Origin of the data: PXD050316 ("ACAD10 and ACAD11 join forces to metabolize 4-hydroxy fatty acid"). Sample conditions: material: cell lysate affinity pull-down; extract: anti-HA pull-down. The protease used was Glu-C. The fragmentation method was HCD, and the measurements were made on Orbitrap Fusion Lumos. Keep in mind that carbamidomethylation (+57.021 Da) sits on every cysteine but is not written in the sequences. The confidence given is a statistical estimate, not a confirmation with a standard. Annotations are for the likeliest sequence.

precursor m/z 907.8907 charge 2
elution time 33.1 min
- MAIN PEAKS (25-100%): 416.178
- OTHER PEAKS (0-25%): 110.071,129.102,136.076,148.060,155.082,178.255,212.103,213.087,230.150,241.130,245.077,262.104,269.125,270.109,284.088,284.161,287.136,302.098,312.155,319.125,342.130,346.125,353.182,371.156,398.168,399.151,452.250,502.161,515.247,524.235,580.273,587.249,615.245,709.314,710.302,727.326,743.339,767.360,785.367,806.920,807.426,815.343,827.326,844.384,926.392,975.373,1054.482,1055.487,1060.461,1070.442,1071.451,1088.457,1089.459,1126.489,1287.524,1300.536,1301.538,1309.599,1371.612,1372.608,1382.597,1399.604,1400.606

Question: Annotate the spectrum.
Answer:
* 416.178 = y4
* 399.151 = y4-NH3
* 269.125 = int(PGN)
* 262.104 = y2
* 727.326 = y7
* 1089.459 = b9 isotope
* 1088.457 = b9
* 1301.538 = b11 isotope
* 1399.604 = b12
* 245.077 = b2
* 1300.536 = b11
* 615.245 = int(PEDCI)
* 213.087 = int(PD)
* 155.082 = int(PG)
* 319.125 = y3
* 515.247 = y5
* 1372.608 = a12 isotope
* 312.155 = int(PDV)
* 502.161 = int(PEDC)
* 230.150 = int(TK)
* 1060.461 = a9
* 815.343 = b7
* 1371.612 = a12
* 342.130 = int(PED)
* 398.168 = y4-H2O
* 1070.442 = b9-H2O
* 975.373 = b8
* 580.273 = int(PDVPGN)
* 148.060 = y1
* 710.302 = y7-NH3
* 302.098 = y3-NH3
* 346.125 = b3
* 709.314 = y7-H2O

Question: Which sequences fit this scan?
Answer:
  DETKPEDCIPDVPGNE - 0.99

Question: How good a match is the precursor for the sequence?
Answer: Calc. m/z 907.8911, error -0.4 ppm.

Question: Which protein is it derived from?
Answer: Retinitis pigmentosa 9 protein (RP9, Q8TA86), residues 63 to 78.

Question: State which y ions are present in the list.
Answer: y1, y2, y3, y4, y5 and y7.